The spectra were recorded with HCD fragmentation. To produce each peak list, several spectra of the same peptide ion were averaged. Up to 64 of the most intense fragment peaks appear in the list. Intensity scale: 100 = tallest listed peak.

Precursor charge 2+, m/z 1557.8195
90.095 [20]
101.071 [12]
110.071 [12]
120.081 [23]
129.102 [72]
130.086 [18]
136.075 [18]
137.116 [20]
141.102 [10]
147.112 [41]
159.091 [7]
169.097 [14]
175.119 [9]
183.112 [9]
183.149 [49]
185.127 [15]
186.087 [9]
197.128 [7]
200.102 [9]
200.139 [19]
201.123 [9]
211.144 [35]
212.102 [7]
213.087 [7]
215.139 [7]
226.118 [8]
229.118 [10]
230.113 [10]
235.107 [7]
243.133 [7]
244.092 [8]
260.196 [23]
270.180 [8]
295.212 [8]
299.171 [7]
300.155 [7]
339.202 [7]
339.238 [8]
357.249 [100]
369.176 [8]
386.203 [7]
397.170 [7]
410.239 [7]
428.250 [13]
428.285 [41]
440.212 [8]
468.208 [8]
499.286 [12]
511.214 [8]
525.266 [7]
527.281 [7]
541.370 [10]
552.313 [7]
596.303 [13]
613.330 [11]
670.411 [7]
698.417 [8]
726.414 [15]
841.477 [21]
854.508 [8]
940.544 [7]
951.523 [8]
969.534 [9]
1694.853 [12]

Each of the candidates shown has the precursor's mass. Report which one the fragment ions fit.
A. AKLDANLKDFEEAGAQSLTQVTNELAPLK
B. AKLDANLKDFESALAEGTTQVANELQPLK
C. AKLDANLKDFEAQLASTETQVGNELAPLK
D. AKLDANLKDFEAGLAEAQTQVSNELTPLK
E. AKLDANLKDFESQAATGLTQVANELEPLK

C
Matched b and y ion counts: 13 for A, 11 for B, 15 for C, 10 for D and 10 for E.

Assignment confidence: 0.99
Fragment matches: 101.071: immonium Q, 120.081: immonium F, 129.102: y1-18, 130.086: y1-17, 141.102: int(AP-28), 147.112: y1, 169.097: int(AP), 183.112: b2-17, 183.149: int(PL-28), 185.127: int(LA), 186.087: int(AN), 200.102: int(AQ), 200.139: b2, 201.123: int(LD-28), 211.144: int(PL), 212.102: int(TQ-18), 215.139: int(EL-28), 229.118: int(LD), 230.113: int(TQ), 243.133: int(EL), 244.092: int(NE), 260.196: y2, 295.212: b3-18, 299.171: int(ANL), 300.155: int(LDA), 339.238: y3-18, 357.249: y3, 386.203: int(TQVG), 410.239: b4-18, 428.250: b4, 428.285: y4, 499.286: b5, 541.370: y5, 596.303: b6-17, 613.330: b6, 670.411: y6, 698.417: a7, 726.414: b7, 841.477: y8, 854.508: b8, 940.544: y9, 951.523: b9-18, 969.534: b9